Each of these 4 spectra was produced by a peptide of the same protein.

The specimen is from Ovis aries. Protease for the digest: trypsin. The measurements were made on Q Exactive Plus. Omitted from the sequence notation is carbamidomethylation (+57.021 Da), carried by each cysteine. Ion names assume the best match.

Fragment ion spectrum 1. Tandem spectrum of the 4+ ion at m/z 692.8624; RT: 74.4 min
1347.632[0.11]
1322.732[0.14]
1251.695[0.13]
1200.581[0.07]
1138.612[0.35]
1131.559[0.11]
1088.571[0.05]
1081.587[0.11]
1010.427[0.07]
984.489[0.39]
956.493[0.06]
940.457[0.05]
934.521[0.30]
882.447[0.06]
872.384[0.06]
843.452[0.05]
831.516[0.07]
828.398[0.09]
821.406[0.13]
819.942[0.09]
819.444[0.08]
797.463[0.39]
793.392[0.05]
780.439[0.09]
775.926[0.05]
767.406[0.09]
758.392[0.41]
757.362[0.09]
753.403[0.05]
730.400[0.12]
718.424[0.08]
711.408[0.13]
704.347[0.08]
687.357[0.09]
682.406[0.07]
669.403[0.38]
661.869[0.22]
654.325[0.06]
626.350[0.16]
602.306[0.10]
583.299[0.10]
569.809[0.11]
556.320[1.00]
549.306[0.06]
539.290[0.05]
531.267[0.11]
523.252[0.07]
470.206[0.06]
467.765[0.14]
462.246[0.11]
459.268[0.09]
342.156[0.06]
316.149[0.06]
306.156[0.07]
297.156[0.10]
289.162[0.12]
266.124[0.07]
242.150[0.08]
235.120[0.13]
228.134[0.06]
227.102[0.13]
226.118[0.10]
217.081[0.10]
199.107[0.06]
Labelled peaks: 556.32 is y6; 758.39 is b8; 984.49 is b10; 797.46 is y8; 669.40 is y7; 1138.61 is y11; 934.52 is y9; 661.87 is y13²⁺; 626.35 is y12²⁺; 467.77 is y9²⁺; 1322.73 is y13; 235.12 is PH internal; 227.10 is PE internal; 1251.70 is y12; 711.41 is y14²⁺; 289.16 is y3; 730.40 is a8; 1131.56 is b11; 531.27 is PHPQA internal; 1081.59 is y10; 569.81 is y11²⁺; 462.25 is b5; 1347.63 is b13; 297.16 is PQA internal; 226.12 is PQ internal; 217.08 is SE internal; 687.36 is b7; 819.94 is y16²⁺ isotope; 459.27 is y5; 767.41 is y15-NH3²⁺; 780.44 is y8-NH3; 819.44 is y16²⁺; 242.15 is QL internal; 1200.58 is b12-H2O; 306.16 is APH internal; 266.12 is HQ internal; 523.25 is PQAPE internal; 199.11 is PE-CO internal; 956.49 is a10; 228.13 is b3; 342.16 is GFH internal; 316.15 is SEV internal; 539.29 is y6-NH3; 775.93 is y15²⁺
Suggested sequence: GVAPHPQAPEFSEVALGFHQLPGIGGR
Estimated probability: 99%

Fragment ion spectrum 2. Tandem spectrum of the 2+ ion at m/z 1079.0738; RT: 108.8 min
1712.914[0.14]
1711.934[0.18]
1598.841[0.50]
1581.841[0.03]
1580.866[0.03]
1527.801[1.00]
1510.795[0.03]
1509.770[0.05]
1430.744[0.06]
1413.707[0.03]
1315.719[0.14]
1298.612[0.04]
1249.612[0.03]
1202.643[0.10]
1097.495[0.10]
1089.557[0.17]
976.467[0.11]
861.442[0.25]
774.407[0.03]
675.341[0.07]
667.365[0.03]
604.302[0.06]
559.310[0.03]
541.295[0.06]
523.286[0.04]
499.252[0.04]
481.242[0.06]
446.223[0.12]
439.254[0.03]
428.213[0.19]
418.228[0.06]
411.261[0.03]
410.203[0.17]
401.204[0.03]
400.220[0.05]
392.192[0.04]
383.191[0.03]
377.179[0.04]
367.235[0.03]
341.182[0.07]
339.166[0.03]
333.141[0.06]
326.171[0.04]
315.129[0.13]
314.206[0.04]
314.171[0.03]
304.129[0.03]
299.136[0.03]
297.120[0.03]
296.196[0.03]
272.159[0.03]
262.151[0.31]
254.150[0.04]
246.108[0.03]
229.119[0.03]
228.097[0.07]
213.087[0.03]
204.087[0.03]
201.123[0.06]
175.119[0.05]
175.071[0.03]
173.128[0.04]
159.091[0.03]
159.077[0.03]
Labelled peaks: 1527.80 is y15; 1598.84 is y16; 262.15 is y2; 861.44 is y9; 428.21 is b5-H2O; 1711.93 is y17; 1089.56 is y11; 1315.72 is y13; 315.13 is b4-H2O; 446.22 is b5; 976.47 is y10; 1202.64 is y12; 675.34 is y7; 228.10 is b3-H2O; 604.30 is y6; 1430.74 is y14; 201.12 is SL internal; 418.23 is a5; 333.14 is b4; 541.30 is b6-H2O; 175.12 is y1; 1509.77 is y15-H2O; 377.18 is y3; 326.17 is PDL internal; 173.13 is SL-CO internal; 254.15 is ASL-H2O internal; 314.21 is SLI internal; 439.25 is PDLL internal; 246.11 is b3; 559.31 is b6; 774.41 is y8; 213.09 is PD internal; 296.20 is SLI-H2O internal; 229.12 is DL internal; 1510.80 is y15-NH3; 1413.71 is y14-NH3; 175.07 is b2; 159.08 is SA internal; 667.37 is PDLLLD internal; 272.16 is ASL internal
Suggested sequence: SSASLIAPDLLLDSVAGAVDSR
Estimated probability: 99%

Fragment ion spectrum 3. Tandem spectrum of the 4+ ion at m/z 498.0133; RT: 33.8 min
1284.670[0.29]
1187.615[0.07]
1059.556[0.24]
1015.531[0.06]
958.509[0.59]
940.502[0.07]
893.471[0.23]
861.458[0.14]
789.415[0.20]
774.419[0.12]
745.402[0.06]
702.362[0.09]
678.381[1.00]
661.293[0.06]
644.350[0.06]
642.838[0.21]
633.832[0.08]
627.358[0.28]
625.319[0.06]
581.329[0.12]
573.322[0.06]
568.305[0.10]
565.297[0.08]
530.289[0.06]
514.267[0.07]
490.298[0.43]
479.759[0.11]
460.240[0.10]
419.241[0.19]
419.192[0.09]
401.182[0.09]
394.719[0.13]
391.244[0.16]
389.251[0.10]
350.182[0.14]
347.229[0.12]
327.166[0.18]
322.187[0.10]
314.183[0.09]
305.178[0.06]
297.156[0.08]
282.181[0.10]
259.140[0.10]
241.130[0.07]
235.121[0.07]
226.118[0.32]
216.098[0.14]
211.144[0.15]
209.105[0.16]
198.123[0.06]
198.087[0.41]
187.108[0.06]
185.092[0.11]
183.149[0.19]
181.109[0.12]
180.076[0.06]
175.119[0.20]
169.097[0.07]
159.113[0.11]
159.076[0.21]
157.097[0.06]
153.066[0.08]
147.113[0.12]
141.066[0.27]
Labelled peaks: 958.51 is y8; 490.30 is y4; 198.09 is b3-H2O; 226.12 is PQ internal; 1284.67 is y11; 627.36 is y5; 141.07 is b2-H2O; 1059.56 is y9; 159.08 is b2; 642.84 is y11²⁺; 175.12 is y1; 183.15 is PL-CO internal; 419.24 is PLAH internal; 327.17 is PQT internal; 209.11 is AH internal; 211.14 is PL internal; 216.10 is b3; 861.46 is y7; 774.42 is y6; 181.11 is AH-CO internal; 185.09 is PS internal; 479.76 is y8²⁺; 389.25 is y3; 282.18 is APL internal; 568.31 is b7; 322.19 is LAH internal; 314.18 is y5²⁺; 702.36 is y12-H2O²⁺; 633.83 is y11-H2O²⁺; 940.50 is y8-H2O; 169.10 is AP internal; 1187.62 is y10; 157.10 is PS-CO internal; 305.18 is y5-H2O²⁺; 644.35 is PLAHPQ internal; 198.12 is PQ-CO internal
Suggested sequence: GTGAPLAHPQTPSFHTTLR
Estimated probability: 99%
Probable co-eluting peptide: VSQPSFSIK (2+), giving 147.11 is y1; 187.11 is b2; 347.23 is y3; 581.33 is y5; 678.38 is y6; 893.47 is y8

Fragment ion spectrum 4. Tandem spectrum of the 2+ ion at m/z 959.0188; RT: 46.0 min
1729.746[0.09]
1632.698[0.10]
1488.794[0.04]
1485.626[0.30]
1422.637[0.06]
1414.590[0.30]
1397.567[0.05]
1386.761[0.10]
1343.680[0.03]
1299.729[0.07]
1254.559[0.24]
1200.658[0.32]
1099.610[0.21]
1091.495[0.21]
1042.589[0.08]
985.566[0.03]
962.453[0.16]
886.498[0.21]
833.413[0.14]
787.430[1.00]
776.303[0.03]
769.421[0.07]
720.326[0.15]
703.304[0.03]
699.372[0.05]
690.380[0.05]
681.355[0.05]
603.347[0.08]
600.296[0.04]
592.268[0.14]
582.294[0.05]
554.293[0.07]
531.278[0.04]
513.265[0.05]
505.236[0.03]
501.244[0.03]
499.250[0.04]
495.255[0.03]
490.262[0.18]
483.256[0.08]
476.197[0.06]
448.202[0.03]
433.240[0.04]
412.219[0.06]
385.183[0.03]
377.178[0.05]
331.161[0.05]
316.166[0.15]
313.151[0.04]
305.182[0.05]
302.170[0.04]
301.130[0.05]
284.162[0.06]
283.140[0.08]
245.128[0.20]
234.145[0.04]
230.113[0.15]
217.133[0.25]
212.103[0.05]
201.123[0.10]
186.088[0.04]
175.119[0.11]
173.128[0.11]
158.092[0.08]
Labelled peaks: 787.43 is y8; 1200.66 is y13; 886.50 is y9; 1099.61 is y12; 490.26 is y5; 230.11 is TQ internal; 173.13 is a2; 1386.76 is y15; 201.12 is b2; 1042.59 is y11; 603.35 is y6; 483.26 is PSLGQ internal; 1299.73 is y14; 769.42 is y8-H2O; 554.29 is PSLGQA internal; 412.22 is b4-H2O; 284.16 is b3-H2O; 212.10 is TQ-H2O internal; 331.16 is TQT internal; 699.37 is b7-H2O; 513.27 is b5-H2O; 690.38 is y7; 305.18 is y3; 531.28 is b5; 313.15 is TQT-H2O internal; 302.17 is b3; 600.30 is b6-H2O; 234.15 is y2; 433.24 is y4; 985.57 is y10
Suggested sequence: SLTQTSVTGGVVPSLGQASK
Estimated probability: 99%
Probable co-eluting peptide: NAPFACYEEIQSQSDR (2+), giving 175.12 is y1; 186.09 is b2; 283.14 is b3; 377.18 is y3; 501.24 is b5; 505.24 is y4; 592.27 is y5; 720.33 is y6; 833.41 is y7; 962.45 is y8; 1091.50 is y9; 1254.56 is y10; 1414.59 is y11; 1485.63 is y12; 1632.70 is y13; 1729.75 is y14

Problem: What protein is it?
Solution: Uncharacterized protein (IQCN, A0AC11ESG5).